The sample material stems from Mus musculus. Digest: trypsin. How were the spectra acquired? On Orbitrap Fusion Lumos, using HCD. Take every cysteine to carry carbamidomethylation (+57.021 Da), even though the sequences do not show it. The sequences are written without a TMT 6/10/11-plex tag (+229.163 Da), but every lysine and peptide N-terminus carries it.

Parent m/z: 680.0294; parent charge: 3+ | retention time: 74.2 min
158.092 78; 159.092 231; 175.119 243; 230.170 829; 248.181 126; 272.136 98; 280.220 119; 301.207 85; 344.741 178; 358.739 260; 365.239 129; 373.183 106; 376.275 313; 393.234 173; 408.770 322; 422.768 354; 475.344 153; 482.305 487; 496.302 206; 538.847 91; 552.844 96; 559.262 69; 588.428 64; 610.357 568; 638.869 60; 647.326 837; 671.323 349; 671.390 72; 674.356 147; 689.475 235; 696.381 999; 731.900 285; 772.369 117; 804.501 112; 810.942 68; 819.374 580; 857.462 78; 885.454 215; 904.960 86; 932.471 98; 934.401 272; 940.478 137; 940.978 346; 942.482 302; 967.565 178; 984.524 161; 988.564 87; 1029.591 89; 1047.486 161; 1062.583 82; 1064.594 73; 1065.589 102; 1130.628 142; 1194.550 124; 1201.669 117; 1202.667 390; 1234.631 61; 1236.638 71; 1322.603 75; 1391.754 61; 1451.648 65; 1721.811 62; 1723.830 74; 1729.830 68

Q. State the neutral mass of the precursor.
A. 2037.066 Da [(m/z − 1.00728) × 3].

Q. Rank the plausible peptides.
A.
1) KEQFLDGDAWTNR | 99%

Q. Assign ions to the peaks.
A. [(158.092, "y1-NH3"), (159.092, "imm(W)"), (175.119, "y1"), (230.170, "intact tag"), (272.136, "y2-NH3"), (358.739, "b2²⁺"), (373.183, "y3-NH3"), (422.768, "b3²⁺"), (496.302, "b4²⁺"), (552.844, "b5²⁺"), (559.262, "y4-NH3"), (610.357, "b6²⁺"), (638.869, "b7²⁺"), (647.326, "y5"), (674.356, "precursor-NH3³⁺"), (696.381, "b8²⁺"), (731.900, "b9²⁺"), (819.374, "y7"), (934.401, "y8"), (1047.486, "y9"), (1194.550, "y10"), (1322.603, "y11"), (1391.754, "b8"), (1451.648, "y12")]